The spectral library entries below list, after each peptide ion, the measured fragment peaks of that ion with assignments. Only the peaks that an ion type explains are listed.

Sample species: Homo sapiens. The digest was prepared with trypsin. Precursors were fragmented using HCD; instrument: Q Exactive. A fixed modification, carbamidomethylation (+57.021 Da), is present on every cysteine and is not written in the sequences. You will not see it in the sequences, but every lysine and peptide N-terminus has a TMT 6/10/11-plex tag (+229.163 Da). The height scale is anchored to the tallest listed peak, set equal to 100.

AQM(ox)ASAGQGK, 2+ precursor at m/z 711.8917
230.170	29	cleaved tag
273.212	8	a_1
301.207	14	b_1
376.276	3	y_1
401.272	4	a_2
429.265	16	b_2
433.297	9	y_2
512.301	5	b_3-CH4SO
561.353	3	y_3
618.379	11	y_4
670.372	1	b_5-CH4SO
679.892	100	precursor-CH4SO^2
689.415	8	y_5
734.373	2	b_5
776.446	8	y_6
798.432	3	b_7-CH4SO
847.483	7	y_7
926.488	2	b_8-CH4SO
930.523	8	y_8-CH4SO
1058.579	3	y_9-CH4SO
Estimated probability: 0.99

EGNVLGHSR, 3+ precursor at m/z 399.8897
158.093	3	y_1-NH3
167.093	7	GH-CO internal
175.119	18	y_1
191.104	3	y_3-H2O^2
195.088	22	GH internal
200.109	6	y_3^2
225.098	3	HS internal
228.619	3	y_4^2
230.171	18	cleaved tag
244.141	1	y_2-H2O
245.125	4	y_2-NH3
262.151	13	y_2
264.110	4	GHS-H2O internal
282.120	4	GHS internal
285.161	1	y_5^2
308.173	4	LGH internal
331.218	4	a_1
359.213	10	b_1
381.200	1	y_3-H2O
382.184	3	y_3-NH3
398.224	4	b_2-H2O
416.235	22	b_2
438.221	5	y_4-H2O
439.205	6	y_4-NH3
456.232	58	y_4
502.283	29	a_3
530.278	100	b_3
552.291	2	y_5-NH3
569.316	18	y_5
601.352	27	a_4
629.347	20	b_4
Estimated probability: 0.99